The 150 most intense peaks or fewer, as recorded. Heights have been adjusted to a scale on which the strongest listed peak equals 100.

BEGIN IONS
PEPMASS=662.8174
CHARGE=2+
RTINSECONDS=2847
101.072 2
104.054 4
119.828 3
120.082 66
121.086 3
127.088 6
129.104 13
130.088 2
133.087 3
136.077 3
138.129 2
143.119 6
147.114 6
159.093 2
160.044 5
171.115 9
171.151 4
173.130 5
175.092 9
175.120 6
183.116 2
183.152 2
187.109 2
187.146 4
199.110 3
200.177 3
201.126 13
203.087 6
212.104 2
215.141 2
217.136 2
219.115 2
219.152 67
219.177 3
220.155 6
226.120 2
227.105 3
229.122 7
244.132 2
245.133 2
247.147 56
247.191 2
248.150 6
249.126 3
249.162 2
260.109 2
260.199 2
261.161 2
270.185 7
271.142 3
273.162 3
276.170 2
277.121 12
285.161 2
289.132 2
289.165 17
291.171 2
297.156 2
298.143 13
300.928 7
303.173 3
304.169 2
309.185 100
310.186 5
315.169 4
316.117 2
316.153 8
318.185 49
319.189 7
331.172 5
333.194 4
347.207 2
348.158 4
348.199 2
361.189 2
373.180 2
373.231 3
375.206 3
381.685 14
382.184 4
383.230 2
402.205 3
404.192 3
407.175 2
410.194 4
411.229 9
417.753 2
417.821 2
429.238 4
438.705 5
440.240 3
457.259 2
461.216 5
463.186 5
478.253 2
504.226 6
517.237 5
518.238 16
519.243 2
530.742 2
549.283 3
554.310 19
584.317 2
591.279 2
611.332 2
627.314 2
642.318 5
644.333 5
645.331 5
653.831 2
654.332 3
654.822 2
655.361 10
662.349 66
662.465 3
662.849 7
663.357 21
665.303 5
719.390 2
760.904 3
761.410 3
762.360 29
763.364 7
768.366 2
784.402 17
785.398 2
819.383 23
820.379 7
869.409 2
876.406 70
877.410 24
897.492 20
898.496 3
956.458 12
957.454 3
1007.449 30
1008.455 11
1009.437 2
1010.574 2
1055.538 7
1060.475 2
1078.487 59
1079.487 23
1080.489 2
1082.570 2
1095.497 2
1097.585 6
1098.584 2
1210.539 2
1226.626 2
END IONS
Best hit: FVAMGGPFGGDGGR
Confidence: 99%
Other contenders: n/a
Modified residues: none
Molecular formula: C58H85N17O17S
Monoisotopic mass: 1323.6030 Da
Precursor mass error: +13.0 ppm
Share of listed intensity explained: 53%
Cleavages seen: 11 of 13
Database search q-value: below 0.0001
Fragment annotation: y10+ 876.406, a2+ 219.152, F immonium 120.082, y12+ 1078.487, b2+ 247.147, b3+ 318.185, y11+ 1007.449, y8+ 762.360, y10+ isotope 877.410, y12+ isotope 1079.487, y9+ 819.383, y3+ 289.165, y6+ 518.238, y8++ 381.685, y11+ isotope 1008.455, VA internal 171.115, AM-CO internal 175.092, y8+ isotope 763.364, y9+ isotope 820.379, b3+ isotope 319.189, b2+ isotope 248.150, y11++ 504.226, AM internal 203.087, y1+ 175.120, VA-CO internal 143.119, a2+ isotope 220.155, y5+ 461.216, y10++ 438.705, y7+ 665.303, b7-H2O+ 642.318, y8++ isotope 382.184, y9++ 410.194, M immonium 104.054, F immonium isotope 121.086, y4+ 404.192, GGP internal 212.104, y12-H2O++ 530.742, y6+ isotope 519.243, AMG internal 260.109, y12-H2O+ 1060.475, y12+ 2nd isotope 1080.489, PF internal 245.133, PF-CO internal 217.136

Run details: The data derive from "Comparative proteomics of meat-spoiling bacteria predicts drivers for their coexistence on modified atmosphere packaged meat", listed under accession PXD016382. Sample details: material: bacterial cells; medium: meat simulation medium; time: exponential growth phase. Proteolysis: trypsin. Fragmentation by HCD; spectra measured on Q Exactive HF-X.